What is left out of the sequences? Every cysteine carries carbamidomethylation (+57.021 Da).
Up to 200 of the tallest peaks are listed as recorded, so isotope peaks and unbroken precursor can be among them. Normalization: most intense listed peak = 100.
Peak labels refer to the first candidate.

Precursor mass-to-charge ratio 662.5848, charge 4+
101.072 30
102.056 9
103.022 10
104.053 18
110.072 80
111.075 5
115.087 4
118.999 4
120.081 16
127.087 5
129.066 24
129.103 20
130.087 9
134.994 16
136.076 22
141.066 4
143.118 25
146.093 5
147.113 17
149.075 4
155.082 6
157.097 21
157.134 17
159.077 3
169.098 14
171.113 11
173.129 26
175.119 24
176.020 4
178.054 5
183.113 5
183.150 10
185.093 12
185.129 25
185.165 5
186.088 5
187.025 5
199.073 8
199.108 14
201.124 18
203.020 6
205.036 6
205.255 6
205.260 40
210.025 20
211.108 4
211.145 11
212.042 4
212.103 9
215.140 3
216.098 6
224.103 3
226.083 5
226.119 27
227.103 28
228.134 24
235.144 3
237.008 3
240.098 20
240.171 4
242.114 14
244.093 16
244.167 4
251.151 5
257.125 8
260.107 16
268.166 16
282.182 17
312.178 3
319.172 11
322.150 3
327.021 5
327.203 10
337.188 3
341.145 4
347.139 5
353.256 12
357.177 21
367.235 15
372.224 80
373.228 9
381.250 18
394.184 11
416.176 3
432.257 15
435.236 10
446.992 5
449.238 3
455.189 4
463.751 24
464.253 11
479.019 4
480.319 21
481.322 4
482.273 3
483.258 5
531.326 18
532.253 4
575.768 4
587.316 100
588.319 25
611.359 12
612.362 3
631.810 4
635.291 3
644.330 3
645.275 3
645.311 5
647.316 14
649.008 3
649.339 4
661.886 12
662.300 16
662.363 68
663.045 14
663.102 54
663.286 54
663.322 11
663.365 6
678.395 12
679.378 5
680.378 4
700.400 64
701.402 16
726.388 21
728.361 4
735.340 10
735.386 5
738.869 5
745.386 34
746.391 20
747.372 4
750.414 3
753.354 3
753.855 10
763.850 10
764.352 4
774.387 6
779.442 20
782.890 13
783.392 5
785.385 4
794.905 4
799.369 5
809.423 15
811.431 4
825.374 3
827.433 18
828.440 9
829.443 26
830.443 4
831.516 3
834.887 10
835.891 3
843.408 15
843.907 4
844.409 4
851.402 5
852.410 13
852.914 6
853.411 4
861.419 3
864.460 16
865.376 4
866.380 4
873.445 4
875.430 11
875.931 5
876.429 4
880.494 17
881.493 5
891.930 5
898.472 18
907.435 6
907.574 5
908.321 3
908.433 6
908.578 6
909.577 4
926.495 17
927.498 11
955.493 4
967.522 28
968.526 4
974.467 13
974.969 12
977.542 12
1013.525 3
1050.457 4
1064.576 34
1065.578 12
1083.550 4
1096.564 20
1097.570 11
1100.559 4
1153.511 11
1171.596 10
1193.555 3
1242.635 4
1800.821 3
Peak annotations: 147.113 -> y1+ +K, 372.224 -> y3+ +PQ, 587.316 -> y5+ +SQ, 700.400 -> y6+ +I, 829.443 -> y7+ +E, 926.495 -> y8+ +P, 463.751 -> y8++, 1013.525 -> y9+ +S, 1100.559 -> y10+ +S, 1171.596 -> y11+ +A, 1242.635 -> y12+ +A, 747.372 -> y15++ +GGH, 782.890 -> y16++ +A, 875.430 -> y18++ +GQ, 211.145 -> b2+ +LP, 282.182 -> b3+ +A, 381.250 -> b4+ +V, 480.319 -> b5+ +V, 611.359 -> b6+ +M, 726.388 -> b7+ +D, 827.433 -> b8+ +T, 898.472 -> b9+ +A, 955.493 -> b10+ +G, 1083.550 -> b11+ +Q, 738.869 -> b16++, 774.387 -> b17++ +A, 861.419 -> b19++ +SS, 974.467 -> b21++ +PE, 129.103 -> y1-H2O+, 130.087 -> y1-NH3+, 482.273 -> y4-H2O+, 483.258 -> y4-NH3+, 811.431 -> y7-H2O+, 809.423 -> b8-H2O+, 852.410 -> b19-H2O++, 183.150 -> a2+, 353.256 -> a4+, 927.498 -> a10+, 186.088 -> internal AGG, 257.125 -> internal AGQ, 268.166 -> internal PAV, 367.235 -> internal PAVV, 101.072 -> immonium Q, 102.056 -> immonium E, 104.053 -> immonium M, 110.072 -> immonium H, 111.075 -> immonium H isotope, 373.228 -> y3+ isotope, 464.253 -> y8++ isotope, 481.322 -> b5+ isotope, 588.319 -> y5+ isotope, 612.362 -> b6+ isotope, 701.402 -> y6+ isotope, 783.392 -> y16++ isotope, 828.440 -> b8+ isotope, 830.443 -> y7+ isotope, 852.914 -> b19-H2O++ isotope, 853.411 -> b19-H2O++ 2nd isotope, 875.931 -> y18++ isotope, 876.429 -> y18++ 2nd isotope, 974.969 -> b21++ isotope
Ranking: {"LPAVVMDTAGQAGGHAASSPEISQPQK": "high, 95%"}
Molecular formula: C112H183N33O39S
Monoisotopic mass: 2646.3072 Da
Intensity explained: 39%
Protein match: ETS domain-containing protein Elk-1 (ELK1, P19419)
Protein's organism: Homo sapiens
Neutral mass: 2646.310 Da
Stretches of unproven order: L1-P2, G13-H15, S23-Q24, P25-Q26

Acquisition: Sample: Homo sapiens. Conditions of this sample: strain: U2OS; material: cells; method: Q Exactive HF; fraction: F2. The proteins underwent trypsin digestion. Note that fragmentation was by HCD.